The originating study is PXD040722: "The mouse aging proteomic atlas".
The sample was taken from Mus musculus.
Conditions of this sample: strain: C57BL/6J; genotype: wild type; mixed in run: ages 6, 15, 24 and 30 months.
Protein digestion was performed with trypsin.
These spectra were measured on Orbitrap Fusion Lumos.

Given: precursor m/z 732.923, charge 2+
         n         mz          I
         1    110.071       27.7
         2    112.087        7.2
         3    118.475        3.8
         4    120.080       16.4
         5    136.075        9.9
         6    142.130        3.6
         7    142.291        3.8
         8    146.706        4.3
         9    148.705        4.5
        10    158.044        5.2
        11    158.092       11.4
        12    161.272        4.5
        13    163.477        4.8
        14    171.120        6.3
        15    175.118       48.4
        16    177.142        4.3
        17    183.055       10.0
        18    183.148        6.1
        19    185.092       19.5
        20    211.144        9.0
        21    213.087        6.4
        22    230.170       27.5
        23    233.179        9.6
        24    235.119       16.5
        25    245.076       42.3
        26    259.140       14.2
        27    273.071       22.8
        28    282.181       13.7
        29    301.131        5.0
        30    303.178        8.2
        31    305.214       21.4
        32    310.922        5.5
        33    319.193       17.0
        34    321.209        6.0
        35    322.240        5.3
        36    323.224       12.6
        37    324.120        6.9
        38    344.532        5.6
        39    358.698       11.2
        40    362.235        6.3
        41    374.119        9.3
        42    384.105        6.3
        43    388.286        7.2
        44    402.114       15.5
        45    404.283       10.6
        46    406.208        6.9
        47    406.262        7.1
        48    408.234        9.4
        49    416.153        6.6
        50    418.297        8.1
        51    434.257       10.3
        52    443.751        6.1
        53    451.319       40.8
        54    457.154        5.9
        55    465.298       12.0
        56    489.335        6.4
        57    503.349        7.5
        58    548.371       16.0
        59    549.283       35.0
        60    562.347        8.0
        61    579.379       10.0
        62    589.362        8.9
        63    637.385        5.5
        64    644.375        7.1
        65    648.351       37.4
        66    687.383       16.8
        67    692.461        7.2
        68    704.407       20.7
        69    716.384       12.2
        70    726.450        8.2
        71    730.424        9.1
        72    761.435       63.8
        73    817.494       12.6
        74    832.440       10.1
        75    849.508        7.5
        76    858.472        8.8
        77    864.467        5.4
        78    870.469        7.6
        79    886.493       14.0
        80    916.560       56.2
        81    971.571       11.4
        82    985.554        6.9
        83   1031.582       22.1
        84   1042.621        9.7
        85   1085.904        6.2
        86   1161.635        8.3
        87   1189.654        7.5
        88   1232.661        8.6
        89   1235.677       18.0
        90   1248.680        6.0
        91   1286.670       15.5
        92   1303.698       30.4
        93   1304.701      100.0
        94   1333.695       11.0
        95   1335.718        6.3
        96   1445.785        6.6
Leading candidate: (tmtpro)-EDVLPLAFTR
Probability correct: 0.99
PTMs: a TMTpro tag on the N-terminus
Formula: C61[13C]7H110N14[15N]2O19
Calculated monoisotopic mass: 1463.8309 Da
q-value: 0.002
From protein: Heterochromatin protein 1-binding protein 3 (Hp1bp3, Q3TEA8)
Measured neutral mass: 1463.831 Da
Termini: one end was not made by the enzyme
Residues the ladder does not order: P5-L6, A7-T9
Assignments:
| m/z | ion |
|---|---|
| 175.118 | y1 |
| 704.407 | y6 |
| 817.494 | y7 |
| 916.560 | y8 |
| 1031.582 | y9 |
| 434.257 | b1 |
| 549.283 | b2 |
| 648.351 | b3 |
| 761.435 | b4 |
| 971.571 | b6 |
| 158.092 | y1-NH3 |
| 259.140 | y2-NH3 |
| 406.208 | y3-NH3 |
| 687.383 | y6-NH3 |
| 406.262 | a1 |
| 282.181 | internal-PLA |
| 112.087 | immonium R-NH3 |
| 120.080 | immonium F |
| 305.214 | whole tag |